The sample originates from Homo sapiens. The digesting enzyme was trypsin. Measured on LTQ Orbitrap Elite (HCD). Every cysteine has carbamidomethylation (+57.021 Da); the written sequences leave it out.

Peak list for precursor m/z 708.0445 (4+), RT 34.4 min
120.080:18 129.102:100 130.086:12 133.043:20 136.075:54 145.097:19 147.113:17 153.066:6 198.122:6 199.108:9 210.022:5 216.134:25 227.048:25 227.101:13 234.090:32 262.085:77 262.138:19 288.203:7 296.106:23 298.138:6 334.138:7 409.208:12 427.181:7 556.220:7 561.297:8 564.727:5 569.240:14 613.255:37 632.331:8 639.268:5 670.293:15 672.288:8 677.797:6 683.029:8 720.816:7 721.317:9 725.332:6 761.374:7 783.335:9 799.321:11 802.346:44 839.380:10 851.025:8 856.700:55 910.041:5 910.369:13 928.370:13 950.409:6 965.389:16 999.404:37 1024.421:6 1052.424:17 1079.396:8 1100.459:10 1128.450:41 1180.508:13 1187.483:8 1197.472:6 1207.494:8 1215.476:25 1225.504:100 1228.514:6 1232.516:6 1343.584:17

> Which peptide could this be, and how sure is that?
TCYGGSRGFNCESKPEAEETCFDK (confidence 99%)

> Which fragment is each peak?
147.113 is y1; 262.138 is y2; 409.208 is y3; 569.240 is y4; 670.293 is y5; 799.321 is y6; 928.370 is y7; 999.404 is y8; 1128.450 is y9; 564.727 is y9(2+); 1225.504 is y10; 613.255 is y10(2+); 720.816 is y12(2+); 1024.421 is y17(2+); 783.335 is y20(3+); 802.346 is y21(3+); 856.700 is y22(3+); 910.041 is y23(3+); 262.085 is b2; 1100.459 is b10; 129.102 is y1-H2O; 130.086 is y1-NH3; 910.369 is y7-H2O; 556.220 is y9-NH3(2+); 1207.494 is y10-H2O; 234.090 is a2; 198.122 is SK-H2O internal; 199.108 is PE-CO internal; 216.134 is SK internal; 227.101 is PE internal; 298.138 is PEA internal; 427.181 is PEAE internal; 120.080 is immonium F; 133.043 is immonium C(cam); 136.075 is immonium Y; 721.317 is y12(2+) M+1

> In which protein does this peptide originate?
Fibronectin (FN1, P02751), residues 77 to 100.

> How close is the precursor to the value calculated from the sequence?
Computed m/z 708.0442, giving +0.4 ppm error.

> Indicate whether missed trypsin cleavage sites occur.
1 missed, following R7.